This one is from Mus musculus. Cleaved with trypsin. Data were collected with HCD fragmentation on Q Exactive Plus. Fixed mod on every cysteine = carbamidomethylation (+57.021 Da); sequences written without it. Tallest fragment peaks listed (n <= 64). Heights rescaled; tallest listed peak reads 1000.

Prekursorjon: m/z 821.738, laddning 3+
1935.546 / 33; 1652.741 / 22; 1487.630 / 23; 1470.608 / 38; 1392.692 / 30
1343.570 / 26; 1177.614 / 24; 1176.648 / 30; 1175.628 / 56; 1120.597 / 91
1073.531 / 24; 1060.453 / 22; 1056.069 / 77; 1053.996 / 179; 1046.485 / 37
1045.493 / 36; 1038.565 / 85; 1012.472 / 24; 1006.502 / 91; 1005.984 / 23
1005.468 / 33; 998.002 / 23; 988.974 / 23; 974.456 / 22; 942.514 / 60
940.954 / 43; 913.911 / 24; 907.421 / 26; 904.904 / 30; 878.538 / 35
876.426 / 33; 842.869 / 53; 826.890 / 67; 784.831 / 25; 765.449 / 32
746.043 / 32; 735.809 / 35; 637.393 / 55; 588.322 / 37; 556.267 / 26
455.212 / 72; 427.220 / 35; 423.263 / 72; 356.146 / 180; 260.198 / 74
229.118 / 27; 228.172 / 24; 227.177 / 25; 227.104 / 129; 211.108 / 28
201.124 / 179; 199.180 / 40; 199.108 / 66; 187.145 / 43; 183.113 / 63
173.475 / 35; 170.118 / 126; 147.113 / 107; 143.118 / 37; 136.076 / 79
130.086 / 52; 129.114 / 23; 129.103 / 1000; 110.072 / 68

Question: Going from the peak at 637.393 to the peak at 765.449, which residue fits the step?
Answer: The spacing of 128.056 matches glutamine (Q), whose residue mass is 128.059.

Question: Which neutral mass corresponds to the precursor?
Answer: 2462.192 Da, calculated as (m/z − 1.00728) × 3.

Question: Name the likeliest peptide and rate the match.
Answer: EVKPEEVTCSEHCLQK(+86.04)YLK [probable, 90%]

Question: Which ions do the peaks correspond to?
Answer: {"y1": 147.113, "y2": 260.198, "y3": 423.263, "y4": 637.393, "y5": 765.449, "y6": 878.538, "y7": 1038.565, "y8": 1175.628, "y8++": 588.322, "y12++": 826.890, "y13++": 876.426, "y14++": 940.954, "y15++": 1005.468, "y16++": 1053.996, "b2": 229.118, "b15++": 913.911, "y1-H2O": 129.103, "y1-NH3": 130.086, "y16-NH3++": 1045.493, "b2-H2O": 211.108, "b13-NH3++": 784.831, "b15-H2O++": 904.904, "b16-NH3++": 1012.472, "a2": 201.124, "PEE internal": 356.146, "PEEV internal": 455.212, "PEEVT internal": 556.267, "H immonium": 110.072, "Y immonium": 136.076}

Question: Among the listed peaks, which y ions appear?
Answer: y1, y2, y3, y4, y5, y6, y7, y8, y12, y13, y14, y15 and y16.

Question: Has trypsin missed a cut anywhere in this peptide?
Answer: Zero.

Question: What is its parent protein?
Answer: Mitochondrial import inner membrane translocase subunit Tim9 (Timm9, Q9WV98), residues 40 to 58.